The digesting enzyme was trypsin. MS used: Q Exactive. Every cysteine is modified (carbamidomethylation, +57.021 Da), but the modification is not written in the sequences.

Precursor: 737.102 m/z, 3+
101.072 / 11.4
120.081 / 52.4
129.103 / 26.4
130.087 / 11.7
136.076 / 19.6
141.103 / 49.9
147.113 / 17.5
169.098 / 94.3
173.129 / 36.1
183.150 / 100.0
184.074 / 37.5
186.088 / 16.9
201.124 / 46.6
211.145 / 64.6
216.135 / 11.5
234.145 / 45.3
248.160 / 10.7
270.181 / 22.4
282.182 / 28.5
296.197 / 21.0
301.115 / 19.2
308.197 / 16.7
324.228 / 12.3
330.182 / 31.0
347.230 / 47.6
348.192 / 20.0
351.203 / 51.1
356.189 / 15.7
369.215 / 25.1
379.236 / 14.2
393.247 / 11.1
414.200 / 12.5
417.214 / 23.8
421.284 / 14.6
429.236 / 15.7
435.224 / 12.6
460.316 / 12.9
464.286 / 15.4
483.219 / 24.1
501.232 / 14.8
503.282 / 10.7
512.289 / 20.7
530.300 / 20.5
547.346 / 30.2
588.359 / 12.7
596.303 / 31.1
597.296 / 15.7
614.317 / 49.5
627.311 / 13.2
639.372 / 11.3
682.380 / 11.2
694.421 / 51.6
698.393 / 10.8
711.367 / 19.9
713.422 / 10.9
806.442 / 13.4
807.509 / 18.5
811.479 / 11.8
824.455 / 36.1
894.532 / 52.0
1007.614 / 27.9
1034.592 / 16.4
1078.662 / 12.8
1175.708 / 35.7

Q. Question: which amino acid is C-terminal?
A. It is lysine (K).

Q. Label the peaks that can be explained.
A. 147.11 (y1 +K), 234.15 (y2 +S), 347.23 (y3 +I), 460.32 (y4 +I), 547.35 (y5 +S), 694.42 (y6 +F), 807.51 (y7 +I), 894.53 (y8 +S), 1007.61 (y9 +L), 1078.66 (y10 +A), 1175.71 (y11 +P), 588.36 (y11^2+), 201.12 (b2 +LS), 429.24 (b4 +LD), 614.32 (b6 +GQ), 711.37 (b7 +P), 824.46 (b8 +L), 1034.59 (b10 +PL), 129.10 (y1-H2O), 130.09 (y1-NH3), 216.14 (y2-H2O), 296.20 (b3-H2O), 596.30 (b6-H2O), 597.30 (b6-NH3), 806.44 (b8-H2O), 173.13 (a2), 141.10 (int PA-CO), 169.10 (int PA), 183.15 (int PL-CO), 186.09 (int GQ), 211.15 (int PL), 282.18 (int LPA), 301.12 (int DGQ), 308.20 (int PLP), 324.23 (int LPL), 330.18 (int SIF-H2O), 348.19 (int SIF), 369.22 (int PALS), 379.24 (int PLPA), 414.20 (int LDGQ), 421.28 (int PLPL), 435.22 (int SIFS), 101.07 (imm(Q)), 120.08 (imm(F))

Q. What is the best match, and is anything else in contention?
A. LSLDGQPLPLPALSIFSIISK (prob. 0.99)

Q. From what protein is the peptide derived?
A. Glycogen debranching enzyme (NCU00743, Q7SED5), residues 140 to 160.

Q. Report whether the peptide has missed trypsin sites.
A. There are none.